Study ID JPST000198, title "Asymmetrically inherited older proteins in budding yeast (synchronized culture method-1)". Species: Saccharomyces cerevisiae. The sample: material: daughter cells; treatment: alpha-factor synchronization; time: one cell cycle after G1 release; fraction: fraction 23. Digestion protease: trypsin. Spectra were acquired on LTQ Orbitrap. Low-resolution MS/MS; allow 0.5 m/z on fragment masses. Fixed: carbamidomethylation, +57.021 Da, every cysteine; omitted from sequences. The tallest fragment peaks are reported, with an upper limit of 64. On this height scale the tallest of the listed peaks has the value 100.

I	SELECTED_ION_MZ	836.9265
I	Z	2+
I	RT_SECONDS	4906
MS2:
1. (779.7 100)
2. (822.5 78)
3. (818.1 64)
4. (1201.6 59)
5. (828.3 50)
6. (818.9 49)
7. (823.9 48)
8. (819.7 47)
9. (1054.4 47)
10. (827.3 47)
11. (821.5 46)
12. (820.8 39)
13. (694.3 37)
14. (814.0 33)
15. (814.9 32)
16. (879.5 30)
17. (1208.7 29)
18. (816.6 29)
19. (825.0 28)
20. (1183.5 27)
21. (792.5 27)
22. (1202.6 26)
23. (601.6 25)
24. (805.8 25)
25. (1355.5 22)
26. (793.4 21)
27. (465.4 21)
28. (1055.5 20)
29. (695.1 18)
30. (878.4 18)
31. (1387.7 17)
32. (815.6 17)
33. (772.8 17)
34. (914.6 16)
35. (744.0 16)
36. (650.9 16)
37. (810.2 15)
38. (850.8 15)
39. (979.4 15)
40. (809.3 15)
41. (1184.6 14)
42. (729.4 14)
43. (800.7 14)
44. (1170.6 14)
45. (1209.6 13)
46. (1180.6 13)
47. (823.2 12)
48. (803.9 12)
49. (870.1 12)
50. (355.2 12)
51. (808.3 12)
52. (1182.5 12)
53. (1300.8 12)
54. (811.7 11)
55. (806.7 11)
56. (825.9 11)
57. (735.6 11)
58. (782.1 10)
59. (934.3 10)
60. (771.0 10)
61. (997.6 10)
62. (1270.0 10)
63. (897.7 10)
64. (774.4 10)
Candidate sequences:
#1 DAVSVFGFRTQFGGGK: 0.99
Mods: none
Precursor mass error: +0.9 ppm
Intensity explained: 39%
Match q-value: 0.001
Protein match: Small ribosomal subunit protein eS24A (RPS24A, P0CX31)
Location: 53-68
Organism: Saccharomyces cerevisiae
Order not fixed by the main ion series: T10-Q11, G13-K16
Fragment ions: 779.7 [y15++] | 1201.6 [y11] | 828.3 [prec-H2O++] | 1054.4 [y10] | 694.3 [y7] | 1208.7 [b11] | 1183.5 [y11-H2O] | 1202.6 [y11 13C] | 601.6 [y11++] | 1355.5 [b12] | 465.4 [y5] | 1055.5 [y10 13C] | 695.1 [y7 13C] | 1387.7 [y13] | 744.0 [y14++] | 650.9 [y12++] | 979.4 [b9] | 1184.6 [y11-H2O 13C] | 1209.6 [b11 13C] | 823.2 [b8] | 355.2 [b4-H2O] | 1300.8 [y12] | 997.6 [y9]